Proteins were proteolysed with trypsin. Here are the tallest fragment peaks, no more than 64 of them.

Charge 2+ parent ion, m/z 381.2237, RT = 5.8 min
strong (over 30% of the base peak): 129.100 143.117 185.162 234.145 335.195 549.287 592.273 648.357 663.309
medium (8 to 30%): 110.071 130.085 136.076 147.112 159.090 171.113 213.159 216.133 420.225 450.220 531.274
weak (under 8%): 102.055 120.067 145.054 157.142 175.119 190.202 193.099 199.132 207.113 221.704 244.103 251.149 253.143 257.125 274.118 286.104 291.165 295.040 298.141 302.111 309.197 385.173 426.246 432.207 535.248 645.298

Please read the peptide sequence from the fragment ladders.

The precursor ion (m/z 381.2237, charge 2+) has a neutral mass of 760.433 Da.

With water plus a proton (19.018) as the starting point, the y ladder from the C-terminus reads:
y1 147.112: +128.094 = K
y2 234.145: +87.033 = S
y3 335.195: +101.050 = T
y4 450.220: +115.025 = D
y5 549.287: +99.067 = V
y6 648.357: +99.070 = V
Taking the last y ion from MH+ leaves 113.08 = L/I

Result: IVVDTSK, 760.433 Da (calculated). The masses do not tell L from I, so that choice is not read from the ladders.

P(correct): 0.99
Fragment assignments: y1 +K at 147.112; y2 +S at 234.145; y3 +T at 335.195; y4 +D at 450.220; y5 +V at 549.287; y6 +V at 648.357; b2 +IV at 213.159; y1-17 at 130.085; y2-18 at 216.133; y4-18 at 432.207; y5-18 at 531.274; a2 at 185.162